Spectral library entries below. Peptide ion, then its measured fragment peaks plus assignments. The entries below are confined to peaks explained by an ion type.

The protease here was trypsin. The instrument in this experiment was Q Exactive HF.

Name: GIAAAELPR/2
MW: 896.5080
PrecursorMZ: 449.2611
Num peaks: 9
143.118 100 a2
175.118 4 y1
214.155 31 a3
242.150 5 b3
255.145 5 y2-NH3
272.171 4 y2
385.257 22 y3
656.373 54 y6
727.411 37 y7
Conf.: 0.95